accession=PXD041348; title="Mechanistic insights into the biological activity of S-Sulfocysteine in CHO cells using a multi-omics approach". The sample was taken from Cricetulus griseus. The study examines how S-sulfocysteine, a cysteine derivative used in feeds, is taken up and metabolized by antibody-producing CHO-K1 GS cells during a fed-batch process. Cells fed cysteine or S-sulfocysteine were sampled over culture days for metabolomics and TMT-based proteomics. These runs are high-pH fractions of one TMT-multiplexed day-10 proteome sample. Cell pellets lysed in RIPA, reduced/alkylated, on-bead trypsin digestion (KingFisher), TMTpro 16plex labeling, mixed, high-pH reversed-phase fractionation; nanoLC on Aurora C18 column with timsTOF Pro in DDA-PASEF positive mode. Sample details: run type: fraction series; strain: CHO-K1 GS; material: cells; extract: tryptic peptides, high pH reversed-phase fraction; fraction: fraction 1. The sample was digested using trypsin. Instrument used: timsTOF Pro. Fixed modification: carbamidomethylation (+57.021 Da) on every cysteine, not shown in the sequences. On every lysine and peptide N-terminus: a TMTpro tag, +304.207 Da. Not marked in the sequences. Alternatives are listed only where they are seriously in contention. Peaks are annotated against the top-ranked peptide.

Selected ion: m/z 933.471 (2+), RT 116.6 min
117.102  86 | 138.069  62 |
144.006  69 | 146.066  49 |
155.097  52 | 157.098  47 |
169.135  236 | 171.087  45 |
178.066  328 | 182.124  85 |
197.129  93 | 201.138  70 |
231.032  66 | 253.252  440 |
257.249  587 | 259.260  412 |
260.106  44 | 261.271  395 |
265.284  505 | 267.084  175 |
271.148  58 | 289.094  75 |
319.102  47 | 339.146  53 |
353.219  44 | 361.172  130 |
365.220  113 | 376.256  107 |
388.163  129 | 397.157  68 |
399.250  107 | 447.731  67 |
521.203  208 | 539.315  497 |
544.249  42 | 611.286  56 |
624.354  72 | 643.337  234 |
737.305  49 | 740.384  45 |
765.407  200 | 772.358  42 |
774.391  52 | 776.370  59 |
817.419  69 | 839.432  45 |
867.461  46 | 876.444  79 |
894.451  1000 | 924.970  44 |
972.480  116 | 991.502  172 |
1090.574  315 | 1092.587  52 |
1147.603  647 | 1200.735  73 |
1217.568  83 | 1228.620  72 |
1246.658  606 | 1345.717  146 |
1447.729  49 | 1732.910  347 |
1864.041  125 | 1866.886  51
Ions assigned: y3 +QVD = 361.172; y4 +C = 521.203; y7 +GVV = 776.370; y9 +PV = 972.480; b1 +A = 376.256; b2 +Y = 539.315; b4 +PE = 765.407; b5 +E = 894.451; b6 +P = 991.502; b7 +V = 1090.574; b8 +G = 1147.603; b9 +V = 1246.658; b10 +V = 1345.717; b13 +CQV = 1732.910; b5-H2O = 876.444; precursor-NH3++ = 924.970; internal VG = 157.098; internal PV-CO = 169.135; internal PV = 197.129; internal VC = 260.106; internal CQ = 289.094; internal PVGV = 353.219; internal VCQ = 388.163
Matches:
1. AYPEEPVGVVCQVD 99%
Modifications: only the fixed ones
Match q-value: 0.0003
Neutral mass: 1864.927 Da
Cleavage: one end was not made by the enzyme
Residues the ladder does not order: P3-E4, Q12-V13